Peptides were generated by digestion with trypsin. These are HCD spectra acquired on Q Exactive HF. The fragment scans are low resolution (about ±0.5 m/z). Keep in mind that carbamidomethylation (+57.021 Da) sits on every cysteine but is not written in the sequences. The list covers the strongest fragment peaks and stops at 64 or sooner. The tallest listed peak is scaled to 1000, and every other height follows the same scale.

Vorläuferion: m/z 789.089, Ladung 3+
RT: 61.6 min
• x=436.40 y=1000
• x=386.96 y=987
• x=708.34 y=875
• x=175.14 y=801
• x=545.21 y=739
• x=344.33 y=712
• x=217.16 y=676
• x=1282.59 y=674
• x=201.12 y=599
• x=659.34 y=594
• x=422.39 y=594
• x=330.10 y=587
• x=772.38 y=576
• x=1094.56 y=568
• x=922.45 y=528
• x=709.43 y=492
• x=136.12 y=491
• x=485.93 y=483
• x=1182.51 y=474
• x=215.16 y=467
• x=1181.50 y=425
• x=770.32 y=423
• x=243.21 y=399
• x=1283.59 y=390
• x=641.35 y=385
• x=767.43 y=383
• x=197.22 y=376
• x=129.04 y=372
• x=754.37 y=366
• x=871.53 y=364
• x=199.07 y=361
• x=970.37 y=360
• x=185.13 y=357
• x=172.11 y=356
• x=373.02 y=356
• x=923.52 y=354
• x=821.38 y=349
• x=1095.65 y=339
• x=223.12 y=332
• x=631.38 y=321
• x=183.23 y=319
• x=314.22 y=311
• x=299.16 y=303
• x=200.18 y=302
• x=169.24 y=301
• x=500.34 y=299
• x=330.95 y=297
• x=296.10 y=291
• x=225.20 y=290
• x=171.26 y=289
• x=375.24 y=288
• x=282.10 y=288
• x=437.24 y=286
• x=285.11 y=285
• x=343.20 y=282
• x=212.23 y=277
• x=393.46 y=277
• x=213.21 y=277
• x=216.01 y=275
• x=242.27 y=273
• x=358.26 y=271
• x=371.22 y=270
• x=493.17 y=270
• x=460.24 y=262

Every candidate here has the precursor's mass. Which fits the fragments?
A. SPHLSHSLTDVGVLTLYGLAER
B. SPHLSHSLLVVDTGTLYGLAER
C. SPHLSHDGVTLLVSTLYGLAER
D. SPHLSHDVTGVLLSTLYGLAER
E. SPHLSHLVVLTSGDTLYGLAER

E, i.e. SPHLSHLVVLTSGDTLYGLAER. Matching the b and y ions to the spectrum gives 11 for A, 11 for B, 10 for C, 11 for D and 19 for E.

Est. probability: 99%
Fragment ions: 136.12 Imm-Y, 175.14 y1, 185.13 b2, 330.10 b6^2, 375.24 y3, 386.96 b7^2, 436.40 b8^2, 485.93 b9^2, 545.21 y5, 659.34 b6, 708.34 y6, 709.43 y6 13C, 772.38 b7, 821.38 y7, 871.53 b8, 922.45 y8, 923.52 y8 13C, 1094.56 y10, 1095.65 y10 13C, 1181.50 y11, 1282.59 y12, 1283.59 y12 13C